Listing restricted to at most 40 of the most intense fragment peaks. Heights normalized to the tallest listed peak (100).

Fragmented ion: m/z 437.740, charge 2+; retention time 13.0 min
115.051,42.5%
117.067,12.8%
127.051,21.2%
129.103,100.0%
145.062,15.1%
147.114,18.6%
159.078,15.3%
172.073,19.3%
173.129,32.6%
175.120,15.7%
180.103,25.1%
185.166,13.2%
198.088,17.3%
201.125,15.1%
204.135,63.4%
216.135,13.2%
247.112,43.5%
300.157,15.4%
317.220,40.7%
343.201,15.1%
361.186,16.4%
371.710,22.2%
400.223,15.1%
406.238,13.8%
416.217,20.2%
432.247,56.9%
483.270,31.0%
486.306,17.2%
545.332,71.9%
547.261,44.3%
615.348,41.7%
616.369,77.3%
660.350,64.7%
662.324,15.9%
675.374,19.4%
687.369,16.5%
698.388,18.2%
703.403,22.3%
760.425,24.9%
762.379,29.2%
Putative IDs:
- GGGSAIDIGK (90%)
Mods: none
Explained intensity: 56%
Protein match: Iron-containing alcohol dehydrogenase (GFC01_10190, A0A6N7IR89)
Location: 101-110
Observed mass: 873.465 Da
Assignments: 147.114 = y1, 204.135 = y2, 317.220 = y3, 432.247 = y4, 545.332 = y5, 616.369 = y6, 703.403 = y7, 760.425 = y8, 115.051 = b2, 172.073 = b3, 129.103 = y1-18, 343.201 = y7-18^2+, 371.710 = y8-18^2+, 400.223 = y9-18^2+, 117.067 = internal GS-28, 127.051 = internal GS-18, 145.062 = internal GS, 159.078 = internal SA, 300.157 = internal AID

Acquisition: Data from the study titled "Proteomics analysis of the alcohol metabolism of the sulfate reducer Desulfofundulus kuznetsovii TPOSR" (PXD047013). Taxonomy: Desulfofundulus sp. TPOSR. Conditions of this sample: strain: TPOSR (DSM 110707); genome: GCF_011393055.1; material: cells; time: mid-exponential phase. Digested with trypsin. Which instrument and fragmentation? Orbitrap Exploris 480 and HCD.